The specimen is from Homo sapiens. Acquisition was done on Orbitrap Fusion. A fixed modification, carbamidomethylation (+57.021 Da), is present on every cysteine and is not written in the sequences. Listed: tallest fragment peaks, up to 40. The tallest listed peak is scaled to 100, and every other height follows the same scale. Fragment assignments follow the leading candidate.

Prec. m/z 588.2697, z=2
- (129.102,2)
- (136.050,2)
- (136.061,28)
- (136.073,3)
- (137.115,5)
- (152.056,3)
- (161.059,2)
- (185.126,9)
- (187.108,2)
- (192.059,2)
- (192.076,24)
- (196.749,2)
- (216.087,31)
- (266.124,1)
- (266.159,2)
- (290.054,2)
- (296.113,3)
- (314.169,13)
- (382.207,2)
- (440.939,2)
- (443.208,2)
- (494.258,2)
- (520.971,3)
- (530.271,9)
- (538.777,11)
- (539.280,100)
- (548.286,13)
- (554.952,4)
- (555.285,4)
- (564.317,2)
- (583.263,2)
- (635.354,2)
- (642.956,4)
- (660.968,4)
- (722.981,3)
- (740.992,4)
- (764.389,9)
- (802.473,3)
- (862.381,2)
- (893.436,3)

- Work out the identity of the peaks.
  {"p-H3PO4++": 539.280, "y2": 314.169, "y1": 185.126, "b8-H3PO4": 764.389, "b9-H3PO4": 893.436, "b6-H3PO4": 564.317, "y5-H3PO4": 583.263, "b8": 862.381, "b7-H3PO4": 635.354, "b4": 382.207, "y3": 443.208}

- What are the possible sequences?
  1. AGSR[Label:13C(6)15N(4)]LS[Phospho]AEER[Label:13C(6)15N(4)] | highly likely, 95%

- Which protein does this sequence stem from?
  Syntaxin-12 (STX12, Q86Y82), residues 137 to 146.

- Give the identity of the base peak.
  m/z 539.280 is assigned as p-H3PO4++, that is, the whole peptide after loss of phosphoric acid.